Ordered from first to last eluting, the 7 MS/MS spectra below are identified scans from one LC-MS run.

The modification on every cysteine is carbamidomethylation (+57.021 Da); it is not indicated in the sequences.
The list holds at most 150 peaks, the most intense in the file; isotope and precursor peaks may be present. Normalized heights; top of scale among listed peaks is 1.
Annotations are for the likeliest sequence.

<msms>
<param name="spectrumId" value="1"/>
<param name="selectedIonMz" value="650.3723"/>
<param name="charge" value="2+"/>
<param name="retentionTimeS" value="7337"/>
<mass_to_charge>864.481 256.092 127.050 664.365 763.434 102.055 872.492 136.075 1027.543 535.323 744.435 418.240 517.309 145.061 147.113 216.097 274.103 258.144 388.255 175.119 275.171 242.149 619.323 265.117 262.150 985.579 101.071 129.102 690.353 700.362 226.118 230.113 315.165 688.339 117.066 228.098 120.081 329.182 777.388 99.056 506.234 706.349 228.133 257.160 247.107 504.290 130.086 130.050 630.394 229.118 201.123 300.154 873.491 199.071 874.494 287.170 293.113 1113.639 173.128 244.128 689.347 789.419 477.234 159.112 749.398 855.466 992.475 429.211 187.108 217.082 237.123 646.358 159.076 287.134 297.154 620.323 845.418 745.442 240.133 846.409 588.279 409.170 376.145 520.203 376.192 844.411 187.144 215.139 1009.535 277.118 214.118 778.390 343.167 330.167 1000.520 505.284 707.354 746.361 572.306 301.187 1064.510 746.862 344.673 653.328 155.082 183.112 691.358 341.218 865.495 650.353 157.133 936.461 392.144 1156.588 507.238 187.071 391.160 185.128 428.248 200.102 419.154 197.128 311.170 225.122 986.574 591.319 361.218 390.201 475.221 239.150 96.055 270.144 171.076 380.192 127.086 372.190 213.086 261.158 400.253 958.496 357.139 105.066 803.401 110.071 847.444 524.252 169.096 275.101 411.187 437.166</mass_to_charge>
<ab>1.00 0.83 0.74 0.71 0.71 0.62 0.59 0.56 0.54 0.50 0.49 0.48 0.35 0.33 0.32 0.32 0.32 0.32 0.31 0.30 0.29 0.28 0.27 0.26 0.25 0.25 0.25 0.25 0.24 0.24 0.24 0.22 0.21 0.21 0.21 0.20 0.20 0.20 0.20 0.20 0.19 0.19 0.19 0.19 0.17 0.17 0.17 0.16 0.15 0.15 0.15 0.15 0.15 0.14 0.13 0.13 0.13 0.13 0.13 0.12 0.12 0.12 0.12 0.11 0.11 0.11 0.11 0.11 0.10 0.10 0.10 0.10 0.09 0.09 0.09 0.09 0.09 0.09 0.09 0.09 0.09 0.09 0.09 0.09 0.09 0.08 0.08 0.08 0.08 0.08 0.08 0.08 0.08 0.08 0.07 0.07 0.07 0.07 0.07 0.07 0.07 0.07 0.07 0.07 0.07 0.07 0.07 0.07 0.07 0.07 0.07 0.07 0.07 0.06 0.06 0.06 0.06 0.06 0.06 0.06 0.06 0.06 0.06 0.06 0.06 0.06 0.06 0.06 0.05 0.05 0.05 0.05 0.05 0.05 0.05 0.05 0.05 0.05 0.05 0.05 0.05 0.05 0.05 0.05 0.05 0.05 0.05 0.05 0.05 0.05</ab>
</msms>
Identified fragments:
imm(Q)	101.071
a2	159.112
b2-H2O	169.096
y1	175.119
b2	187.108
int(SGA)	216.097
b3-H2O	226.118
int(GAL)	242.149
b3	244.128
y2	262.150
a4	287.170
b4-H2O	297.154
b4	315.165
int(SGAL)	329.182
y3	361.218
a5	400.253
y4	418.240
b5	428.248
y5	517.309
y6	630.394
b7-NH3	653.328
y7	744.435
y7 M+1	745.442
y8-NH3	855.466
y8	872.492
y8 M+1	873.491
y8 M+2	874.494
y9	985.579
y9 M+1	986.574
y11	1113.639
Candidate: VSGALQNLVGVSR [0.99]
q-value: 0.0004
Looks chimeric with: GSEYTVEFLQK, 2+, precursor 650.82. Ions: b2 145.061, y1 147.113, b3 274.103, y2 275.171, y3 388.255, b4 437.166, y4 535.323, y5 664.365, y6 763.434, y7 864.481, y8 1027.543, y9 1156.588

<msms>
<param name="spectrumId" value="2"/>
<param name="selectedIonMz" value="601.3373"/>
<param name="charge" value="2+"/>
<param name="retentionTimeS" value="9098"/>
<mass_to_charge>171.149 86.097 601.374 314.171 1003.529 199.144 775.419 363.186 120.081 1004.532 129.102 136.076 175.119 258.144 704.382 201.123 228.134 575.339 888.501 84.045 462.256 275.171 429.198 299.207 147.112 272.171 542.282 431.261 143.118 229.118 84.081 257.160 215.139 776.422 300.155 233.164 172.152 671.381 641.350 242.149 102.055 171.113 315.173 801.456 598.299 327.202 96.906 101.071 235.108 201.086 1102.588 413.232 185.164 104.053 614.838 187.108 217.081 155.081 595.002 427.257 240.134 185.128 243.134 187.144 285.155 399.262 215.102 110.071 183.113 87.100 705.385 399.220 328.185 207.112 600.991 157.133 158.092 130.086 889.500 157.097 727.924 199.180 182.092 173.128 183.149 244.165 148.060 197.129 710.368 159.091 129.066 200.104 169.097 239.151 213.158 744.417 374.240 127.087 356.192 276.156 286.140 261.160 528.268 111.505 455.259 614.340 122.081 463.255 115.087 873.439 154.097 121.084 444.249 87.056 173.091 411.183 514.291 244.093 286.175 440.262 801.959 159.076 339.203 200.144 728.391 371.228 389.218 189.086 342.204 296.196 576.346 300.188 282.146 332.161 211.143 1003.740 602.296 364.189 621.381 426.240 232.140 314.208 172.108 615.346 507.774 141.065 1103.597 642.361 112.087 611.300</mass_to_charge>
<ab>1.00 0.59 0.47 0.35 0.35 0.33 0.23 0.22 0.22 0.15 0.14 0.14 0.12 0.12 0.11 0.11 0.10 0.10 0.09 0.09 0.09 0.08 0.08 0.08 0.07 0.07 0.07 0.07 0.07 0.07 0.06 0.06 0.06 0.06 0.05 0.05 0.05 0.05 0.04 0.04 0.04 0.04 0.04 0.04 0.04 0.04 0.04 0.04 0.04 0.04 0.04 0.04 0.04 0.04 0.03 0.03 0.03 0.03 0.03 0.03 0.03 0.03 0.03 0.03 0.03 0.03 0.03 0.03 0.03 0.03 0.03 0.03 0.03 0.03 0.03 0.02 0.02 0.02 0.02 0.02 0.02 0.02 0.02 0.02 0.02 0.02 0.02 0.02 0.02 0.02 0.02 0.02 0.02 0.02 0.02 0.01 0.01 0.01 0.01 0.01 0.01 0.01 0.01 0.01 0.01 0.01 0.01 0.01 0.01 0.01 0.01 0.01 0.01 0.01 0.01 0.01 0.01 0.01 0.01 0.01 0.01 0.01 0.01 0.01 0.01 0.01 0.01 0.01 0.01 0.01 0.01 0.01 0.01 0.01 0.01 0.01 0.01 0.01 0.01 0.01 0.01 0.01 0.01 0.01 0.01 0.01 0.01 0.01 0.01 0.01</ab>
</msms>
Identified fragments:
imm(E-H2O)	84.045
imm(K-NH3)	84.081
imm(L/I)	86.097
imm(L/I) M+1	87.100
imm(E)	102.055
y1-H2O	129.102
y1-NH3	130.086
y1	147.112
int(LA-CO)	157.133
int(VS-H2O)	169.097
a2	171.149
a2 M+1	172.152
int(AE-CO)	173.091
int(LA)	185.128
int(LV-CO)	185.164
int(VS)	187.108
int(SE-CO)	189.086
b2	199.144
int(AE)	201.086
int(DL-CO)	201.123
int(LV)	213.158
int(VD)	215.102
int(EL-CO)	215.139
int(SE)	217.081
int(DL)	229.118
int(EL)	243.134
y2-H2O	258.144
y2	276.156
a3	286.175
int(DLA)	300.155
b3	314.171
b3 M+1	315.173
int(VDL)	328.185
int(ELV)	342.204
y3	363.186
y3 M+1	364.189
int(VDLA)	399.220
a4	399.262
b4	427.257
int(DLAE)	429.198
y4-H2O	444.249
y4	462.256
y5	575.339
y5 M+1	576.346
y6	704.382
y6 M+1	705.385
y7	775.419
y7 M+1	776.422
y8	888.501
y8 M+1	889.500
y9	1003.529
y9 M+1	1004.532
y10	1102.588
y10 M+1	1103.597
Candidate: VVDLAELVSEK [0.99]
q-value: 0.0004

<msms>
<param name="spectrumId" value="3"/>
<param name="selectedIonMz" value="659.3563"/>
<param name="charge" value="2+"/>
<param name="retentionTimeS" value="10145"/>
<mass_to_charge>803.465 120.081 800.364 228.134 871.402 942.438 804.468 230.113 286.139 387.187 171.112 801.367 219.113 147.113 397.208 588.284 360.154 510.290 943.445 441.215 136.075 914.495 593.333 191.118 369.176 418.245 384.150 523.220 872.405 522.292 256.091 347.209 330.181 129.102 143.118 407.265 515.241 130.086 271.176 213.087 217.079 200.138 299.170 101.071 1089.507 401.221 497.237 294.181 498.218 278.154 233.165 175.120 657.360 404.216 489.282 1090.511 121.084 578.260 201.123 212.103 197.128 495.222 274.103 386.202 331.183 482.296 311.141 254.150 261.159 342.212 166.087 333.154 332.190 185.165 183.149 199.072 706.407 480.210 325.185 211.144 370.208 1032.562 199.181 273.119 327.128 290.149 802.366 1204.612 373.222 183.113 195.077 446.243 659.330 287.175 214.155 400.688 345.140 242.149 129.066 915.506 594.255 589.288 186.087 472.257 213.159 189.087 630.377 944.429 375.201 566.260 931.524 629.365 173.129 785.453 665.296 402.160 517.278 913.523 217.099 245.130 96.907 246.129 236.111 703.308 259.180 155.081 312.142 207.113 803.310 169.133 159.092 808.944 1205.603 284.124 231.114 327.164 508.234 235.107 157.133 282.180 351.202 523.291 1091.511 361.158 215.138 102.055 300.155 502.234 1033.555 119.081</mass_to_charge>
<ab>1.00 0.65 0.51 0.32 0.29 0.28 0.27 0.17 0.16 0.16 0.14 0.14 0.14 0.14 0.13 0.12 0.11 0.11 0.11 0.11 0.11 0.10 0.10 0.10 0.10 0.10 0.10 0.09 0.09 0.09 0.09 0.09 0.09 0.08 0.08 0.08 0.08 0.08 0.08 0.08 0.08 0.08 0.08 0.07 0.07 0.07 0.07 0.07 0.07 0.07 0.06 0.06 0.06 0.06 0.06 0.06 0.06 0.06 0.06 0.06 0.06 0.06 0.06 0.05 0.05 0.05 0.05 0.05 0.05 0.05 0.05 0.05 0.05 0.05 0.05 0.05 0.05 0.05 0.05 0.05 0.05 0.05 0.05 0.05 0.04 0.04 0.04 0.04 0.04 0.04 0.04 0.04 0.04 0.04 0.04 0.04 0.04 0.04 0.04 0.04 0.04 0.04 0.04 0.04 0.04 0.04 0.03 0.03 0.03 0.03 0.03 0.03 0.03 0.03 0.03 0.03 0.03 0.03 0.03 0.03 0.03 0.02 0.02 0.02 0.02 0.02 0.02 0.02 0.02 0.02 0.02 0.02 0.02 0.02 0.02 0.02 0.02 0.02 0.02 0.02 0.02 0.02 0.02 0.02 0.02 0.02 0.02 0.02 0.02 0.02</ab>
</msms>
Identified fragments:
imm(Q)	101.071
imm(F)	120.081
imm(F) M+1	121.084
y1-H2O	129.102
y1-NH3	130.086
a2	143.118
y1	147.113
b2	171.112
int(GDT-H2O)	256.091
int(GDT)	274.103
int(PLA)	282.180
b3	286.139
y2	294.181
int(LAD)	300.155
int(DTQ-H2O)	327.128
int(TQP)	327.164
int(DTQ)	345.140
b4-H2O	369.176
b4	387.187
int(PLAD)	397.208
int(GDTQ)	402.160
y3	407.265
b5-H2O	497.237
b5-NH3	498.218
int(PLADL)	510.290
b5	515.241
y4	522.292
y4 M+1	523.291
y5	593.333
int(PLADLF)	657.360
y6	706.407
y7-H2O	785.453
y7	803.465
y7 M+1	804.468
y8-NH3	914.495
y8-NH3 M+1	915.506
y8	931.524
y9	1032.562
y11	1204.612
Candidate: LGDTQPLADLFK [0.99]
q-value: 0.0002
Looks chimeric with: GGLFAAPDFYMK, 2+, precursor 658.82. Ions: b3 228.134, y2 278.154, b4 375.201, y3 441.215, b5 446.243, b6 517.278, y4 588.284, y5 703.308, y6 800.364, y7 871.402, y8 942.438, y9 1089.507

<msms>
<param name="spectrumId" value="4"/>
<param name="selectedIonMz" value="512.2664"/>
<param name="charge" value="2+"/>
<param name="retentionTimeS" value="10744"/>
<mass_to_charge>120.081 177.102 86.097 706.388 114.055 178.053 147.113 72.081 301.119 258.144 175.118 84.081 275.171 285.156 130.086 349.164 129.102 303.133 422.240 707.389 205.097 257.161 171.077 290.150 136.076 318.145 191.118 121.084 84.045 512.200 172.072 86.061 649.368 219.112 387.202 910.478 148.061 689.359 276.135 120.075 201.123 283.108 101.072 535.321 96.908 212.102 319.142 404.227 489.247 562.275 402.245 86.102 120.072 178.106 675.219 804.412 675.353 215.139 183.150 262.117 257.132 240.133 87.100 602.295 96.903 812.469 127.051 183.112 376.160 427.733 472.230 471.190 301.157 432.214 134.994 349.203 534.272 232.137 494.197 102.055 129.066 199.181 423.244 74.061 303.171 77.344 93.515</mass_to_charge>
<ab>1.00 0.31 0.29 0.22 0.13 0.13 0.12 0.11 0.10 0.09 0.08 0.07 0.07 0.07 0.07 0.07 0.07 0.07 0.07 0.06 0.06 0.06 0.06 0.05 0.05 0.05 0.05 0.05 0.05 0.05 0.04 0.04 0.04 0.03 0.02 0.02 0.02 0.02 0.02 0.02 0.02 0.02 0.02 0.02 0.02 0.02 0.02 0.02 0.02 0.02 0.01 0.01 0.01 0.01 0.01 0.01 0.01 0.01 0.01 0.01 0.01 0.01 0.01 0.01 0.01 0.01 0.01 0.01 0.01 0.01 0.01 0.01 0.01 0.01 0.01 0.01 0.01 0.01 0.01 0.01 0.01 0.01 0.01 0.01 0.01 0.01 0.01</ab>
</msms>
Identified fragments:
imm(Q-NH3)	84.045
imm(K-NH3)	84.081
a1	86.061
imm(L/I)	86.097
imm(L/I) M+1	87.100
imm(Q)	101.072
b1	114.055
imm(F)	120.081
imm(F) M+1	121.084
y1-H2O	129.102
y1-NH3	130.086
y1	147.113
b2	171.077
int(GN)	172.072
int(GF-CO)	177.102
int(GF-CO) M+1	178.106
int(GF)	205.097
y2-H2O	257.161
y2-NH3	258.144
int(GFG)	262.117
y2	275.171
int(FQ)	276.135
int(GNL)	285.156
a3	290.150
b3	318.145
int(FGN)	319.142
int(GFGN)	376.160
y3-H2O	404.227
y3	422.240
y3 M+1	423.244
y4	535.321
b6	602.295
y5	649.368
y6-NH3	689.359
y6	706.388
y6 M+1	707.389
y8	910.478
Candidate: (ac)-AGFGNLFQK [0.99]
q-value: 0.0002

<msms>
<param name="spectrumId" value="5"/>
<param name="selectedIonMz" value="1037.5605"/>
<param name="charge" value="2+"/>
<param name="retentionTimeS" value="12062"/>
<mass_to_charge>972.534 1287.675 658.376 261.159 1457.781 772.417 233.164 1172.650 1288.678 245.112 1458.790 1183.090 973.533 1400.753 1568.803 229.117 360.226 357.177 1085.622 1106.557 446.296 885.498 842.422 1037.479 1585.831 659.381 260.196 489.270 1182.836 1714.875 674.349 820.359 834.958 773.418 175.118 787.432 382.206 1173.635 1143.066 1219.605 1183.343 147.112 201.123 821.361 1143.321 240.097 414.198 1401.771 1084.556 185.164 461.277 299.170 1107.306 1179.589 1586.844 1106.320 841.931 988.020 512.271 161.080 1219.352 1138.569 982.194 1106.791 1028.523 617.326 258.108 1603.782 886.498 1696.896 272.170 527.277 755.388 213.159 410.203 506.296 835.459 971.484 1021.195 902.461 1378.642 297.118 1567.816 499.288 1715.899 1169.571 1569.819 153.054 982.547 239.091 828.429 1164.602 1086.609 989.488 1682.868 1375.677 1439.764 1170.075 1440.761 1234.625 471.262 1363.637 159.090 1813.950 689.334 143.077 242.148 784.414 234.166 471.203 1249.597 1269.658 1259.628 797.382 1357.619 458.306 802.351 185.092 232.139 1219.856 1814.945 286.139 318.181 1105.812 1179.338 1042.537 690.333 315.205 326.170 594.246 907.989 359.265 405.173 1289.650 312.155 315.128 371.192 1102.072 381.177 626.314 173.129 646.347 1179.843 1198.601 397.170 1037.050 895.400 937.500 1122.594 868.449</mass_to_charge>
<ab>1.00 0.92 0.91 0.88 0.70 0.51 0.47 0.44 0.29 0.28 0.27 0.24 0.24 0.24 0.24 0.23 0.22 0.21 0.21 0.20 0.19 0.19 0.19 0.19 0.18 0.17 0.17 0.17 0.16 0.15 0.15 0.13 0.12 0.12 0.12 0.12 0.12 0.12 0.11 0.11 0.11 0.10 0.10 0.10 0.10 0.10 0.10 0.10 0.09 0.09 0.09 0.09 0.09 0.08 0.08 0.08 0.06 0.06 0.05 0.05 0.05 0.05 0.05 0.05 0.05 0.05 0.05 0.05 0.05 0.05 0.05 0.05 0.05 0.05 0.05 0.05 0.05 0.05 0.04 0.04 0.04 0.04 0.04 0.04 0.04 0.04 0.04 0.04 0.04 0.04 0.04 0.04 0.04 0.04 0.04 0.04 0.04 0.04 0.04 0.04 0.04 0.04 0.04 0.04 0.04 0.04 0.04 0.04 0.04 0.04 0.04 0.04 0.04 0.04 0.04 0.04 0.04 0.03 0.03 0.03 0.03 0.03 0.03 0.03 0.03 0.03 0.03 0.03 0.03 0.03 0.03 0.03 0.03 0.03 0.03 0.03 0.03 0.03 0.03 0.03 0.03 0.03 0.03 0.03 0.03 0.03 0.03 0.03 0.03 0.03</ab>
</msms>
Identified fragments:
y1	147.112
int(SI-CO)	173.129
int(LV-CO)	185.164
int(SI)	201.123
int(LV)	213.159
int(VE)	229.117
a2	233.164
a2 M+1	234.166
int(EQ-H2O)	240.097
int(EQ)	258.108
y2	260.196
b2	261.159
int(GID)	286.139
int(EQG-H2O)	297.118
int(QGI)	299.170
int(EQG)	315.128
int(VEQ)	357.177
y3	359.265
b3	360.226
int(VEQG)	414.198
y4	446.296
a4	461.277
b4-H2O	471.262
b4	489.270
int(PDSVL)	512.271
b5	617.326
y6	658.376
y6 M+1	659.381
b6	674.349
y7-NH3	755.388
y7	772.417
y7 M+1	773.418
y15-H2O^2	784.414
b7	787.432
y8	885.498
y8 M+1	886.498
b8	902.461
b9-H2O	971.484
y9	972.534
y9 M+1	973.533
b9	989.488
b10-H2O	1084.556
y10	1085.622
y11	1172.650
y12-H2O	1269.658
y12	1287.675
y12 M+1	1288.678
y13	1400.753
y14-H2O	1439.764
y14-H2O M+1	1440.761
y14	1457.781
y14 M+1	1458.790
y15-H2O	1567.816
y15-NH3	1568.803
y15-NH3 M+1	1569.819
y15	1585.831
y15 M+1	1586.844
y16	1714.875
y17	1813.950
y17 M+1	1814.945
Candidate: FLVEQGIDSISLNPDSVLK [0.99]
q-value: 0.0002

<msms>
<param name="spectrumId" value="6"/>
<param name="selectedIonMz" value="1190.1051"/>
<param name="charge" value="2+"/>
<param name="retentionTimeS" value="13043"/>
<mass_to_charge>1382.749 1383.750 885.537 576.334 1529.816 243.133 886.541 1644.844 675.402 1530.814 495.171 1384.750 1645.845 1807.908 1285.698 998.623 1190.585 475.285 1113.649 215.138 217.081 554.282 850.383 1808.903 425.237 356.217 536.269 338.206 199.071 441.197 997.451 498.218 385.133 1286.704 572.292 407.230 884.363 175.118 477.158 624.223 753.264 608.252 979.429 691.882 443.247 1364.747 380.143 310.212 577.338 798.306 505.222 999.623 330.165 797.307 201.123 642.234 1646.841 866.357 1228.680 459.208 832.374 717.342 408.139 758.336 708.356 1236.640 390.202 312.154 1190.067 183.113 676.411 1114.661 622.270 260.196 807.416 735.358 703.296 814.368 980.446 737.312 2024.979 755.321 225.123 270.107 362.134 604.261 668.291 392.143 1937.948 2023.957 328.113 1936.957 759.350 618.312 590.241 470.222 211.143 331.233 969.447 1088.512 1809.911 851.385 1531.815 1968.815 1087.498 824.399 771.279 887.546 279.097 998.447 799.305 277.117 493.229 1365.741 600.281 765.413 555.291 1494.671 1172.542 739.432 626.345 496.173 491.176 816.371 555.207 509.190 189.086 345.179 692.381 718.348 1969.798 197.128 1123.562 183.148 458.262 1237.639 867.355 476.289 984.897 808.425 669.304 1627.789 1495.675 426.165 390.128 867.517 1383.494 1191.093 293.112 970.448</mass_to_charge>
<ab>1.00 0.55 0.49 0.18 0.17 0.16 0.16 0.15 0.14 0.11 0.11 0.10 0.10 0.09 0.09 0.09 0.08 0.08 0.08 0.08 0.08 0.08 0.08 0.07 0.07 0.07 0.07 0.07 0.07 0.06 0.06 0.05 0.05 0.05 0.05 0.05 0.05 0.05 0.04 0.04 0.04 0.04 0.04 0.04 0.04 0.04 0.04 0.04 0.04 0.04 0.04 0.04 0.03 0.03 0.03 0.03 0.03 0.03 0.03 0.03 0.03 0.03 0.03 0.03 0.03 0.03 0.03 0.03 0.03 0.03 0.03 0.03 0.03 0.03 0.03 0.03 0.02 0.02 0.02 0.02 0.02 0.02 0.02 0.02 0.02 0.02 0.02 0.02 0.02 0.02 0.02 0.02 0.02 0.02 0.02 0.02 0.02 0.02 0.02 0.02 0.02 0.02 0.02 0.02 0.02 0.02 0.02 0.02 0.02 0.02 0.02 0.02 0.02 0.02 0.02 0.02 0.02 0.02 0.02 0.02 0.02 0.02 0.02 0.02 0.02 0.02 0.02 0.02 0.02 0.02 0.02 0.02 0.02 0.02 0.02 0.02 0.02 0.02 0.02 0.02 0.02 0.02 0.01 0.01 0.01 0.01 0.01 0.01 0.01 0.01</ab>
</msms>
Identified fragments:
int(LS-H2O)	183.113
int(IP-CO)	183.148
int(SE-CO)	189.086
int(SE-H2O)	199.071
int(LS)	201.123
int(IP)	211.143
a2	215.138
int(SE)	217.081
b2-H2O	225.123
b2	243.133
y2	260.196
int(PGD)	270.107
int(YD)	279.097
int(EY)	293.112
int(PIV)	310.212
int(LSE-H2O)	312.154
int(LSE)	330.165
y3	331.233
b3-H2O	338.206
int(VTGS)	345.179
b3	356.217
int(SEY-H2O)	362.134
int(SEY)	380.143
int(PGDD)	385.133
int(EYD-H2O)	390.128
int(EYD)	408.139
b4-H2O	425.237
int(YDF)	426.165
int(DDIP)	441.197
b4	443.247
y5-NH3	458.262
y5	475.285
y5 M+1	476.289
int(LSEY)	493.229
int(SEYD)	495.171
int(SEYD) M+1	496.173
int(PGDDI)	498.218
b5-H2O	554.282
int(EYDF)	555.207
b5	572.292
y6	576.334
y6 M+1	577.338
y7	675.402
y7 M+1	676.411
y14^2	691.882
y14^2 M+1	692.381
b6-H2O	717.342
b6-H2O M+1	718.348
b6	735.358
y15^2	765.413
b7-H2O	832.374
b7	850.383
b7 M+1	851.385
y9	885.537
y9 M+1	886.541
y9 M+2	887.546
b8	997.451
b8 M+1	998.447
y10	998.623
y10 M+1	999.623
y11	1113.649
y11 M+1	1114.661
y12	1228.680
y13	1285.698
y13 M+1	1286.704
y14-H2O	1364.747
y14-H2O M+1	1365.741
y14	1382.749
y14 M+1	1383.750
y14 M+2	1384.750
b13	1494.671
b13 M+1	1495.675
y15	1529.816
y15 M+1	1530.814
y15 M+2	1531.815
y16	1644.844
y16 M+1	1645.845
y16 M+2	1646.841
y17	1807.908
y17 M+1	1808.903
y17 M+2	1809.911
y18	1936.957
y18 M+1	1937.948
Candidate: ELLSEYDFPGDDIPIVTGSALK [0.99]
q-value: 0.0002

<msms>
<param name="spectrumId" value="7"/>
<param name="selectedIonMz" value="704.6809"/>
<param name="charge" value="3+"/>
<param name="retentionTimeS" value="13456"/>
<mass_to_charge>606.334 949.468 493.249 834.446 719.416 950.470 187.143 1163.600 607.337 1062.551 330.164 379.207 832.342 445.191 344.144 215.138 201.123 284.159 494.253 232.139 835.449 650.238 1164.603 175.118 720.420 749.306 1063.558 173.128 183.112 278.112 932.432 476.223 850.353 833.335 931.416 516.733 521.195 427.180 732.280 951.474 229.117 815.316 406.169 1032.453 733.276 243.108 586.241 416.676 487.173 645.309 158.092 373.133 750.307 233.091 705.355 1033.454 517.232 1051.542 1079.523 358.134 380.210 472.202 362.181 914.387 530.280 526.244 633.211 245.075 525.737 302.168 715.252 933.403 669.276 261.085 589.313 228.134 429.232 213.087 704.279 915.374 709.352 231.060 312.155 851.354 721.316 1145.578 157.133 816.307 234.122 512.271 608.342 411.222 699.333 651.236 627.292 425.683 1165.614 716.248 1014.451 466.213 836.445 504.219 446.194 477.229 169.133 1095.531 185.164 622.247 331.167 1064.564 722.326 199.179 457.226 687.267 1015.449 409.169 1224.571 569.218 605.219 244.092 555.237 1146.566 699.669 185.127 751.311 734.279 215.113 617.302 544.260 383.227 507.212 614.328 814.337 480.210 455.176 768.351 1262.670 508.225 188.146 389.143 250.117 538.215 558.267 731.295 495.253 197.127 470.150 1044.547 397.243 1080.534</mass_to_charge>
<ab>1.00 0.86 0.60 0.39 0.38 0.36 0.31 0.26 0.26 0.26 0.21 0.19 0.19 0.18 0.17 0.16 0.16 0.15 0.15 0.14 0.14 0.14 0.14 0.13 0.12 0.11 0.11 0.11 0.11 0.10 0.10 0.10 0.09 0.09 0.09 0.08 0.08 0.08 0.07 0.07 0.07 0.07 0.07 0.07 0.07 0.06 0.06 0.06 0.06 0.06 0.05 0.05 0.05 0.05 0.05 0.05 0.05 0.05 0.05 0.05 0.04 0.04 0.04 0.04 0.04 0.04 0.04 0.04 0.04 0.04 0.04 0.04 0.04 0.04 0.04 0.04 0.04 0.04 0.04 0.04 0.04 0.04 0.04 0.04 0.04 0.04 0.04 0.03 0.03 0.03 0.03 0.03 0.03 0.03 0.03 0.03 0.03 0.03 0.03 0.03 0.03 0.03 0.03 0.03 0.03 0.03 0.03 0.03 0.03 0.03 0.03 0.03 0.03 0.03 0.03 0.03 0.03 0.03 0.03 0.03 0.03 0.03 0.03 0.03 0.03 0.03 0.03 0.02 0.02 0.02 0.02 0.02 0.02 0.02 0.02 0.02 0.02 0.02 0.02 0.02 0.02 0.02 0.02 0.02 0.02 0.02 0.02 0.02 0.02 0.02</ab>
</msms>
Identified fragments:
y1-NH3	158.092
int(VT-CO)	173.128
y1	175.118
int(VT-H2O)	183.112
int(TL-CO)	187.143
int(TL-CO) M+1	188.146
int(TL-H2O)	197.127
int(VT)	201.123
y2-NH3	215.113
int(TL)	215.138
int(LN)	228.134
int(EV)	229.117
int(DD)	231.060
y2	232.139
int(NQ)	243.108
int(QD)	244.092
int(DE)	245.075
a2	250.117
b2-NH3	261.085
b2	278.112
int(TVT-H2O)	284.159
int(TVT)	302.168
int(EVT-H2O)	312.155
int(EVT)	330.164
int(EVT) M+1	331.167
int(DEV)	344.144
int(NQD)	358.134
y3-NH3	362.181
int(QDE)	373.133
y3	379.207
y3 M+1	380.210
b3-NH3	389.143
b3	406.169
int(EVTV)	429.232
int(DEVT)	445.191
int(DEVT) M+1	446.194
int(LDDI)	457.226
int(QDEV)	472.202
y4-NH3	476.223
y4-NH3 M+1	477.229
int(NQDE)	487.173
y4	493.249
y4 M+1	494.253
y4 M+2	495.253
b4	521.195
y5	606.334
y5 M+1	607.337
y5 M+2	608.342
a5	622.247
b5-NH3	633.211
b5	650.238
b5 M+1	651.236
y6	719.416
y6 M+1	720.420
a6	721.316
b6-H2O	731.295
b6-NH3	732.280
b6	749.306
b6 M+1	750.307
b6 M+2	751.311
b7-H2O	832.342
b7-NH3	833.335
y7	834.446
y7 M+1	835.449
y7 M+2	836.445
b7	850.353
b7 M+1	851.354
b8-H2O	931.416
y8	949.468
y8 M+1	950.470
y8 M+2	951.474
b9-H2O	1032.453
b9-H2O M+1	1033.454
y9-H2O	1044.547
y9	1062.551
y9 M+1	1063.558
y9 M+2	1064.564
y10-NH3	1146.566
y10	1163.600
y10 M+1	1164.603
y10 M+2	1165.614
y11	1262.670
Candidate: YNQDEVTVTLDDILNFGR [0.99]
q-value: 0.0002

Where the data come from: The sample is from Phormidium sp. OSCR. Sample conditions: material: cell pellet; treatment: 13C-bicarbonate (2% 13C); setting: stirred photobioreactor, 16:8 h light:dark. Protease used: trypsin. Precursors were fragmented using HCD; instrument: Q Exactive.